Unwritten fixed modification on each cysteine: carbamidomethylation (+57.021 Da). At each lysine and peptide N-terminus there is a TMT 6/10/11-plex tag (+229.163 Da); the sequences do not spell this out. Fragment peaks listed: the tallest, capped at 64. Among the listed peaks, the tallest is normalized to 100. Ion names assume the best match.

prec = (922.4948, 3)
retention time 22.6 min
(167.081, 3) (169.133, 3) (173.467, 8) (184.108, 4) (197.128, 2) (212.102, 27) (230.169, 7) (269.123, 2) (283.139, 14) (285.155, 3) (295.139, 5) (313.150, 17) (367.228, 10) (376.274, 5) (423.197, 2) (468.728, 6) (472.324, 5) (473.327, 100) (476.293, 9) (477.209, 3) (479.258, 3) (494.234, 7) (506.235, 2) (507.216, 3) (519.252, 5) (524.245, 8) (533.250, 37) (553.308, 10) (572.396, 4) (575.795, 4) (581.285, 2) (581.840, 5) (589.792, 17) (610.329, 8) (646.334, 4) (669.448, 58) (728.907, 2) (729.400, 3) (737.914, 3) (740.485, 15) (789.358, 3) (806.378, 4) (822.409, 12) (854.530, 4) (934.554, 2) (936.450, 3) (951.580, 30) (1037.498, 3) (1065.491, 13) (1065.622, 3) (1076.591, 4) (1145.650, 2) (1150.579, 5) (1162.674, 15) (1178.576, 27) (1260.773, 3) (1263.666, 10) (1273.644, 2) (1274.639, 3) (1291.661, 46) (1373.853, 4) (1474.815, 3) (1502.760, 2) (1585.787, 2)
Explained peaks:
376.274  y1
473.327  y2
572.396  y3
669.448  y4
740.485  y5
854.530  y6
951.580  y7
476.293  y7^2+
1065.622  y8
1162.674  y9
581.840  y9^2+
1474.815  y12
737.914  y12^2+
367.228  b1
553.308  b2
610.329  b3
822.409  b5
936.450  b6
468.728  b6^2+
1065.491  b7
533.250  b7^2+
1178.576  b8
589.792  b8^2+
1291.661  b9
646.334  b9^2+
1502.760  b11
934.554  y7-NH3
1145.650  y9-NH3
728.907  y12-H2O^2+
729.400  y12-NH3^2+
524.245  b7-H2O^2+
1273.644  b9-H2O
1274.639  b9-NH3
1585.787  b12-H2O
1037.498  a7
1150.579  a8
1263.666  a9
169.133  internal-PV-CO
184.108  internal-PN-CO
197.128  internal-PV
212.102  internal-PN
283.139  internal-PNA
295.139  internal-PNT-H2O
313.150  internal-PNT
423.197  internal-PNPN
479.258  internal-PNAPV
494.234  internal-PNPNA
230.169  intact tag
What it could be:
1. HWGPDNELLPNTPNPNAPVPK	confident, 99%
Mods: only the fixed ones; Precursor error: -2.8 ppm; Explained intensity: 91%; Bonds covered: 18 of 20; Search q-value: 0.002; Protein match: Uncharacterized protein (CTHT_0054070, G0SBM1); Residues whose order the peaks leave open: P4-D5, P10-N11

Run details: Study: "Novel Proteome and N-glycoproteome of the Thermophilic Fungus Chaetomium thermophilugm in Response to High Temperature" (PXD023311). The sample was obtained from Thermochaetoides thermophila. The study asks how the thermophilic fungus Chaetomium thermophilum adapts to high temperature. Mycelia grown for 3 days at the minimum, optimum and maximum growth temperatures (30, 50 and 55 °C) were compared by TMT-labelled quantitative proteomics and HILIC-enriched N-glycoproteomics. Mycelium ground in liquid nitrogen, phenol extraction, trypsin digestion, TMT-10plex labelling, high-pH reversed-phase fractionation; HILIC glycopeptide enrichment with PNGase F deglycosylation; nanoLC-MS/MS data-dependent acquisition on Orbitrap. Conditions of this sample: strain: CGMCC 3.17990; material: mycelium; medium: CCM medium; time: 3 days growth; temperature: 30, 50 and 55 °C mixed in one TMT set; fraction: 4. Proteolysis was carried out with trypsin. The spectra come from Q Exactive Plus, and fragmentation was by HCD.